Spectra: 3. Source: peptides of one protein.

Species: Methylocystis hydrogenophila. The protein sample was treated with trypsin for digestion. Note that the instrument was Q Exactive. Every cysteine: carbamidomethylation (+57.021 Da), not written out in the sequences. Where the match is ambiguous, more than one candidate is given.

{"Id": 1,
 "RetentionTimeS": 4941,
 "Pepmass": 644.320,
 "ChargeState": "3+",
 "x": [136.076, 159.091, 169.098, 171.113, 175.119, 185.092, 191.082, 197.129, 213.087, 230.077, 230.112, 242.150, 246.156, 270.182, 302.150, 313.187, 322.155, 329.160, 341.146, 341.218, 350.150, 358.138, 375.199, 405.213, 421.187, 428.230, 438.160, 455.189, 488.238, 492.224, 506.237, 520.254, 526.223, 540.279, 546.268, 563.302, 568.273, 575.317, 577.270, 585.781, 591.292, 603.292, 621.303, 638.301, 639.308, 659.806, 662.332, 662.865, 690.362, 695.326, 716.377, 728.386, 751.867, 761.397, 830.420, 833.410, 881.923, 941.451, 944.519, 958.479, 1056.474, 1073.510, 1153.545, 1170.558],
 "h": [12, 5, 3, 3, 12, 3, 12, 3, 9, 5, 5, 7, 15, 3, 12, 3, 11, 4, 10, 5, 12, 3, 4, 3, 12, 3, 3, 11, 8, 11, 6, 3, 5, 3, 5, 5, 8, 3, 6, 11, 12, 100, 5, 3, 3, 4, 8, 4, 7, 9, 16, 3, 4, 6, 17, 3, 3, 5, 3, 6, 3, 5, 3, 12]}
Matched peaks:
175.119 y1+ +R
246.156 y2+ +A
375.199 y3+ +E
506.237 y4+ +M
603.292 y5+ +P
302.150 y5++
716.377 y6+ +L
830.420 y7+ +N
958.479 y8+ +Q
1073.510 y9+ +D
1170.558 y10+ +P
585.781 y10++
621.303 y11++ +A
350.150 b2+ +YW
421.187 b3+ +A
492.224 b4+ +A
591.292 b5+ +V
690.362 b6+ +V
761.397 b7+ +A
941.451 y8-NH3+
1056.474 y9-NH3+
577.270 y10-NH3++
322.155 a2+
563.302 a5+
169.098 int AP
171.113 int AV
185.092 int PD-CO
213.087 int PD
242.150 int AAV
270.182 int AVV
329.160 int WAA
341.146 int PDQ
341.218 int AAVV
358.138 int DQN
428.230 int WAAV
455.189 int PDQN
568.273 int PDQNL
136.076 imm(Y)
159.091 imm(W)
Shortlist:
#1 YWAAVVAPDQNLPMEAR, 0.99

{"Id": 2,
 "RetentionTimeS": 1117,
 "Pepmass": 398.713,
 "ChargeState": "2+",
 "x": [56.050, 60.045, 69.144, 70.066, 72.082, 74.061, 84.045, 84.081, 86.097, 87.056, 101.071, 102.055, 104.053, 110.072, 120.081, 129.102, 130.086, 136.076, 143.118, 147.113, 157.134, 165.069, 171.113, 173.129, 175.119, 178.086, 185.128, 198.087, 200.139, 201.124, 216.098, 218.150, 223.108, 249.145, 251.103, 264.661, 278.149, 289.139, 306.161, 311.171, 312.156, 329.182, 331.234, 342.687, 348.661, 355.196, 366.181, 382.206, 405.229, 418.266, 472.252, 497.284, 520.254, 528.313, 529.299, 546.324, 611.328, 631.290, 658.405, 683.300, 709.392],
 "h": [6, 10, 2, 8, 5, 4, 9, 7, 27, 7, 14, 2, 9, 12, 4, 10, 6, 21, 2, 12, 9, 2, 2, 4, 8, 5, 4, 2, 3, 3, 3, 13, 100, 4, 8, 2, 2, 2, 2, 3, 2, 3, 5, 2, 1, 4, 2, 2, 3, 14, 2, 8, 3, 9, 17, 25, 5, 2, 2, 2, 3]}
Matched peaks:
147.113 y1+ +K
218.150 y2+ +A
331.234 y3+ +I
418.266 y4+ +S
546.324 y5+ +Q
709.392 y6+ +Y
355.196 y6++
251.103 b2+ +SY
129.102 y1-H2O+
130.086 y1-NH3+
200.139 y2-H2O+
201.124 y2-NH3+
528.313 y5-H2O+
529.299 y5-NH3+
264.661 y5-H2O++
60.045 a1+
223.108 a2+
157.134 int IA-CO
185.128 int IA
198.087 int QS-H2O
216.098 int QS
311.171 int QSI-H2O
329.182 int QSI
84.045 imm(Q-NH3)
84.081 imm(K-NH3)
86.097 imm(L/I)
101.071 imm(Q)
136.076 imm(Y)
Shortlist:
#1 SYQSIAK, 0.99

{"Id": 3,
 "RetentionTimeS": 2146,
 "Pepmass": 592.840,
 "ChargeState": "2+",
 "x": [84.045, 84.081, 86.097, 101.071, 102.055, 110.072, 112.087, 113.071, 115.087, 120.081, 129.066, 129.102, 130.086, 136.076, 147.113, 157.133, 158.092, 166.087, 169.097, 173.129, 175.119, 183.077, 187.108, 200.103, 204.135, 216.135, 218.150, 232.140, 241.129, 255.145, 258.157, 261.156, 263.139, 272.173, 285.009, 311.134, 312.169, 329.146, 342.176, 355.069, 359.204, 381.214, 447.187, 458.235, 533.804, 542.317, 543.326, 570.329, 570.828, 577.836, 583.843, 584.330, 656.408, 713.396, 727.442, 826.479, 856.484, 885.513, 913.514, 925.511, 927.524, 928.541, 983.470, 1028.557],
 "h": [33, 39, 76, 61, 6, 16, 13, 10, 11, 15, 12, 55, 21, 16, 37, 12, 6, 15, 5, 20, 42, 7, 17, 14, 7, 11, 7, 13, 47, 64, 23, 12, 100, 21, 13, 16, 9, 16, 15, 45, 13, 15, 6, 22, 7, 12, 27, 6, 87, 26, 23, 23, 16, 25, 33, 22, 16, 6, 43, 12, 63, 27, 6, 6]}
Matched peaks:
175.119 y1+ +R
272.173 y2+ +P
359.204 y3+ +S
543.326 y5+ +AL
656.408 y6+ +L
727.442 y7+ +A
856.484 y8+ +E
927.524 y9+ +A
542.317 y10++ +R
258.157 b2+ +TR
458.235 b4+ +AE
713.396 b7+ +ALA
826.479 b8+ +L
913.514 b9+ +S
158.092 y1-NH3+
255.145 y2-NH3+
342.176 y3-NH3+
533.804 y10-NH3++
241.129 b2-NH3+
312.169 b3-NH3+
885.513 a9+
583.843 prec-H2O++
584.330 prec-NH3++
84.045 imm(E-H2O)
86.097 imm(L/I)
102.055 imm(E)
112.087 imm(R-NH3)
Shortlist:
#1 TRAEALALSPR, 0.99

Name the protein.
Membrane protein insertase YidC (yidC, A0ABX6EF81, Methylocystis rosea).

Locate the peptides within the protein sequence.
TRAEALALSPR (69-79), YWAAVVAPDQNLPMEAR (269-285), SYQSIAK (393-399).

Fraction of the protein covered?
6% of the protein: 35 of 593 residues.